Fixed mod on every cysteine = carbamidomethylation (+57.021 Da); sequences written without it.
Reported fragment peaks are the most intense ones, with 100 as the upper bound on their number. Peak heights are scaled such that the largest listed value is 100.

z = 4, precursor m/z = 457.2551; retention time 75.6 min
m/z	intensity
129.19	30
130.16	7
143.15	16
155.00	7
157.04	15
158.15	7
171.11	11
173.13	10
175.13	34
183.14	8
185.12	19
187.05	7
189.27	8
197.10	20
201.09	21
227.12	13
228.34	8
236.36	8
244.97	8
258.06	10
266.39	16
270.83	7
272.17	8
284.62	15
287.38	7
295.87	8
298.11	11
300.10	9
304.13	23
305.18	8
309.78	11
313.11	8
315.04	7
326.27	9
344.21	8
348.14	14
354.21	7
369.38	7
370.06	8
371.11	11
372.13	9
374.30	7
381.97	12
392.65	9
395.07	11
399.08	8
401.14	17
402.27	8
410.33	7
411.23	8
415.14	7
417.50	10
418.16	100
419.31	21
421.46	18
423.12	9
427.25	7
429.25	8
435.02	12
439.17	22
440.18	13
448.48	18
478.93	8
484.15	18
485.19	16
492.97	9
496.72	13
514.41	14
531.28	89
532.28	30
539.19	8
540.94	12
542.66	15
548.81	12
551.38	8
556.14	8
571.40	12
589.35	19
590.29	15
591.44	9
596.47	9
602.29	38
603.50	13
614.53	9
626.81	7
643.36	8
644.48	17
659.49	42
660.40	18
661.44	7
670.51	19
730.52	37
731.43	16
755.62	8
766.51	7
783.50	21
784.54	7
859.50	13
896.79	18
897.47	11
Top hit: LKELEGLLAEAGALNER (secure)
Modifications: none
Molecular formula: C79H136N22O27
Error: -1.8 ppm
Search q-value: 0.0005
Precursor neutral mass: 1824.991 Da
Fragment annotation:
418.16	y3
531.28	y4
659.49	y6
602.29	y5
730.52	y7
175.13	y1
532.28	y4 M+1
304.13	y2
783.50	b7
419.31	y3 M+1
670.51	b6
660.40	y6 M+1
731.43	y7 M+1
859.50	y8
548.81	b10 2+
371.11	b3
784.54	b7 M+1
354.21	b3-NH3
766.51	b7-NH3

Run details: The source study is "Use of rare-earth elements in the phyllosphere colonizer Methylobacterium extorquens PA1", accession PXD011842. The sample under study is from Methylorubrum extorquens PA1. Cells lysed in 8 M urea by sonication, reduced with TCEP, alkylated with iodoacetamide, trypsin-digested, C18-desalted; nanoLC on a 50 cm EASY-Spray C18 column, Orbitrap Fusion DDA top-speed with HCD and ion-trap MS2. Experimental condition: strain: PA1; material: bacterial cells. Protease: trypsin. Spectra from Orbitrap Fusion, fragmentation method HCD. Expect fragment mass errors of up to 0.5 m/z.